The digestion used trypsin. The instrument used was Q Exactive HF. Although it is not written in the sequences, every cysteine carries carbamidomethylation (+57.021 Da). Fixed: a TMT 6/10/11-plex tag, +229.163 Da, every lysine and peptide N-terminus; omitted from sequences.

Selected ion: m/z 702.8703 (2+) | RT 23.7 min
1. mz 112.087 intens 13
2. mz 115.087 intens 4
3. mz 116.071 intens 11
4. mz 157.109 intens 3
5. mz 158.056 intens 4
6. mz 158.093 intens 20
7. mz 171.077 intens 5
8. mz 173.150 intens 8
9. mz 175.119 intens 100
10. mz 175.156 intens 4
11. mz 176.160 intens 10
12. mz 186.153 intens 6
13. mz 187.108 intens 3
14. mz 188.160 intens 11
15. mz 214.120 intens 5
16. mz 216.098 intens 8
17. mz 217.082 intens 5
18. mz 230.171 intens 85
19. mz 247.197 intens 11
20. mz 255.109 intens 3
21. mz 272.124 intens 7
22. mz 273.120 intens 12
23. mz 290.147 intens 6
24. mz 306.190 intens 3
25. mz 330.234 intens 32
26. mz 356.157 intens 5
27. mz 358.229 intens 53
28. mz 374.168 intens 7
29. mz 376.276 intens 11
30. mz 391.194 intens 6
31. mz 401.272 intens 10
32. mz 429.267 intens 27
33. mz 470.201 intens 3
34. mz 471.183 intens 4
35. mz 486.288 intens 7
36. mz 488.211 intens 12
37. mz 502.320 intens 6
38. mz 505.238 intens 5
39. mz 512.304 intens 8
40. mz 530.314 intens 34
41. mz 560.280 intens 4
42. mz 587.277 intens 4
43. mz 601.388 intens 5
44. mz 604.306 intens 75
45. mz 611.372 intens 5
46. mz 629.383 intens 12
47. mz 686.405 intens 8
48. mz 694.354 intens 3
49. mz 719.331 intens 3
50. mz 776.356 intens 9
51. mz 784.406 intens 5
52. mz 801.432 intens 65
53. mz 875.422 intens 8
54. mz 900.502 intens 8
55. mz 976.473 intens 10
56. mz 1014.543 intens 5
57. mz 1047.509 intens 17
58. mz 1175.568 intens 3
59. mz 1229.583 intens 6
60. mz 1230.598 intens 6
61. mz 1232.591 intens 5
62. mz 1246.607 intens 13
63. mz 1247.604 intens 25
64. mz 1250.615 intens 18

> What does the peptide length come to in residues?
Residues: 11.

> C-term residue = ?
Arginine [R].

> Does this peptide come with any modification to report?
Negative.

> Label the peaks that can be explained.
175.119 y1 +R, 290.147 y2 +D, 391.194 y3 +T, 505.238 y4 +N, 604.306 y5 +V, 719.331 y6 +D, 776.356 y7 +G, 875.422 y8 +V, 976.473 y9 +T, 1047.509 y10 +A, 358.229 b1 +Q, 429.267 b2 +A, 530.314 b3 +T, 629.383 b4 +V, 686.405 b5 +G, 801.432 b6 +D, 900.502 b7 +V, 1014.543 b8 +N, 157.109 y1-H2O, 158.093 y1-NH3, 273.120 y2-NH3, 374.168 y3-NH3, 488.211 y4-NH3, 587.277 y5-NH3, 512.304 b3-H2O, 611.372 b4-H2O, 784.406 b6-NH3, 330.234 a1, 401.272 a2, 502.320 a3, 601.388 a4, 694.354 p-NH3^2, 214.120 int(VN), 216.098 int(NT), 217.082 int(TD), 272.124 int(VGD), 112.087 R-NH3 immonium, 230.171 whole tag

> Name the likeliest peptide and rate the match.
QATVGDVNTDR, 99%